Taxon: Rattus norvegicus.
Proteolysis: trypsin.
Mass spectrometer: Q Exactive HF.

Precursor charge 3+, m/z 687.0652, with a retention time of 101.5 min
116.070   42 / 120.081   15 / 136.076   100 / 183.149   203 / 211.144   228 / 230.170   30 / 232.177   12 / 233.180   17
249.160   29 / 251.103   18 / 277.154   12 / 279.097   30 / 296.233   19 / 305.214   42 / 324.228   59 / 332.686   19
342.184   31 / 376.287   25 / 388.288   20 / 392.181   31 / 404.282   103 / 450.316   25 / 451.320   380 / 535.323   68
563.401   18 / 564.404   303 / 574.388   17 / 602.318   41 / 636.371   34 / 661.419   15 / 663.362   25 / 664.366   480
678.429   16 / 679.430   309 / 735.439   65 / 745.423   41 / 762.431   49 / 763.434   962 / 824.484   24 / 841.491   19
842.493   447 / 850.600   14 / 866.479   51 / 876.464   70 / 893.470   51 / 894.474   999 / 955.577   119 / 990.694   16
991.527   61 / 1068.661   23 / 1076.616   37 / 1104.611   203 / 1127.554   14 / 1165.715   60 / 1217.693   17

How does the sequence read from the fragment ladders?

Precursor at m/z 687.0652 and 3+, hence neutral mass 2058.174 Da.

With water plus a proton (19.018) as the starting point, the y ladder from the C-terminus reads:
y1 451.320: +432.302 = K(+304.21)
y2 564.404: +113.084 = L/I
y3 679.430: +115.026 = D
y4 842.493: +163.063 = Y
y5 955.577: +113.084 = L/I
y6 1068.661: +113.084 = L/I
y7 1165.715: +97.054 = P
MH+ exceeds the last y ion by 893.47, corresponding to a stretch that the mass alone does not identify

In the b series, reading runs from the N-terminus and begins at a proton (1.007):
b1 404.282: +403.275 = V with the terminal +304.21
b2 535.323: +131.041 = M
b3 664.366: +129.043 = E
b4 763.434: +99.068 = V
b5 894.474: +131.040 = M
b6 991.527: +97.053 = P
b7 1104.611: +113.084 = L/I
b8 1217.693: +113.082 = L/I

Peptide matched to the spectrum: [TMTpro]-VMEVMPLIYDLK[TMTpro], computed mass 2058.175 Da. Caveat: nothing in these steps tells L from I.

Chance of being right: 0.99
Fragment matches: Y immonium 136.076, PL-CO internal 183.149, PL internal 211.144, IY-CO internal 249.160, YD-CO internal 251.103, IY internal 277.154, YD internal 279.097, whole tag 305.214, PLI internal 324.228, MPL internal 342.184, a1 376.287, IYD internal 392.181, b1 404.282, y1 451.320, b2 535.323, y2 564.404, PLIYD internal 602.318, a3 636.371, y3-H2O 661.419, b3 664.366, y3 679.430, a4 735.439, b4-H2O 745.423, b4 763.434, y4-H2O 824.484, y4 842.493, a5 866.479, b5-H2O 876.464, b5 894.474, y5 955.577, b6 991.527, y6 1068.661, a7 1076.616, b7 1104.611, y7 1165.715, b8 1217.693